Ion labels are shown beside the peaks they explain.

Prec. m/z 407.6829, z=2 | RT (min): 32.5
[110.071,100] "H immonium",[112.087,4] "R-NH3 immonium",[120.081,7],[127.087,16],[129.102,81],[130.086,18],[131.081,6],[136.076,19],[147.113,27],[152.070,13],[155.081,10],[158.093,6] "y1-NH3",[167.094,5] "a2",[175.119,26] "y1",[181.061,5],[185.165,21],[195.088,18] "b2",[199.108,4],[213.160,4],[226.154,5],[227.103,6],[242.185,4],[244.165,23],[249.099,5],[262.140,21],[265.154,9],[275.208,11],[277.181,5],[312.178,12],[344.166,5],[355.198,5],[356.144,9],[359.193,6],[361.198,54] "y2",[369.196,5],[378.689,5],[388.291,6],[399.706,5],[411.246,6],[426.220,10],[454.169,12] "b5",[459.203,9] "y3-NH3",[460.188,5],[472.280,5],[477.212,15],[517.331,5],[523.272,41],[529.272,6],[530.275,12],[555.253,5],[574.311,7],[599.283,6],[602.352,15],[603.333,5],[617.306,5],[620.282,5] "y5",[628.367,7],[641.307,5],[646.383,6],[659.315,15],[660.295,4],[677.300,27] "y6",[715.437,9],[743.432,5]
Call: HGSGDWR [0.85]
Modifications: none | Molecular formula: C34H47N13O11 | Bond coverage: 4 of 6 | From protein: Probable E3 ubiquitin-protein ligase IRF2BPL (Irf2bpl, Q8K3X4) | Organism: Mus musculus | Measured neutral mass: 813.351 Da

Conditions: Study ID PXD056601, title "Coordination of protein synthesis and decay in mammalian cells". The sample derives from Mus musculus. Protein cleavage by trypsin. Run on Orbitrap Exploris 480, fragmented with HCD.